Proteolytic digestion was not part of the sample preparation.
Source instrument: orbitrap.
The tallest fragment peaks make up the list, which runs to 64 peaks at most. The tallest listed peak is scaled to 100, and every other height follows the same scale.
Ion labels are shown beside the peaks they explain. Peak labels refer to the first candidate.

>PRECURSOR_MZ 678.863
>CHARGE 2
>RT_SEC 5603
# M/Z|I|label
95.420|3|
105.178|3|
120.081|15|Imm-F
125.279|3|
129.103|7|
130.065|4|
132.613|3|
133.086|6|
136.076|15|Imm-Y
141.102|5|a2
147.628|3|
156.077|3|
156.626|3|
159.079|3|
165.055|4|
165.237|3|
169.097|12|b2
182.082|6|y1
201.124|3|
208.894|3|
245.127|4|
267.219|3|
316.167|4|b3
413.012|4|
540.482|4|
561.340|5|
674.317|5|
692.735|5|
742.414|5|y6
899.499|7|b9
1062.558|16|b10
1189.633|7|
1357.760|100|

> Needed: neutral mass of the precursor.
First m/z − 1.00728, then × 2: 1355.711 Da.

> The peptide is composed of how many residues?
The peptide is 12 residues long.

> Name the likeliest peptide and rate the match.
APFEGLGKVYIY
Match confidence: 99%
Close rivals: nothing close

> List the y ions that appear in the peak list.
y1 and y6.

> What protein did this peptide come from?
Integrin alpha-3 (ITGA3, P26006), residues 391 to 402.